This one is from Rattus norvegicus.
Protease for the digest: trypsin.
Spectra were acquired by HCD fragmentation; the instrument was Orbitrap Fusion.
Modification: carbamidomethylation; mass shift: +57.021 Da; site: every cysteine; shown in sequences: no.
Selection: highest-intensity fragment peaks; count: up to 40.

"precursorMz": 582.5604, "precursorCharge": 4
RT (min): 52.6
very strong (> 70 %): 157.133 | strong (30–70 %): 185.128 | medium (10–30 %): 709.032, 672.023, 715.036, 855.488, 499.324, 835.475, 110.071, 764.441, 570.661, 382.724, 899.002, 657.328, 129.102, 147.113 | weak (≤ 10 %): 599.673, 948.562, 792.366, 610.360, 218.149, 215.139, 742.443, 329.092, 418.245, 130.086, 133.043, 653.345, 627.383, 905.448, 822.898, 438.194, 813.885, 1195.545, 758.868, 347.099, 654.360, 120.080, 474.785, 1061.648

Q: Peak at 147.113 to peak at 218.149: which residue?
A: The peaks are 71.036 apart, matching alanine (A) with residue mass 71.037.

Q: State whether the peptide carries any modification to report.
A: No, none.

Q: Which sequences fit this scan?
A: ALEGCSPEHATILLAHQPLAAK
Est. probability: 99%

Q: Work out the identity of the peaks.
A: 157.133 = a2; 185.128 = b2; 672.023 = y19+++; 715.036 = y20+++; 855.488 = y16++; 499.324 = y5; 835.475 = y8; 110.071 = immonium H; 764.441 = y7; 570.661 = y16+++; 382.724 = y7++; 899.002 = y17++; 129.102 = y1-H2O; 147.113 = y1; 599.673 = y17+++; 948.562 = y9; 610.360 = y6-NH3; 218.149 = y2; 215.139 = internal-TI; 742.443 = y14++; 329.092 = internal-EGC-H2O; 418.245 = y8++; 130.086 = y1-NH3; 133.043 = immonium C(cam); 627.383 = y6; 347.099 = internal-EGC; 474.785 = y9++; 1061.648 = y10

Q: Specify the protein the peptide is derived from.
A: Transmembrane protein with metallophosphoesterase domain (Tmppe, A0A8I6A1H4), residues 349 to 370.

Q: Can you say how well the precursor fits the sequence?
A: The m/z should be 582.5599 in theory, so the error is +0.9 ppm.

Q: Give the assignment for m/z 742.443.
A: Assignment for m/z 742.443: y14++, i.e. the last 14 residues (HATILLAHQPLAAK), charge 2+.

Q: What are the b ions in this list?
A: b2.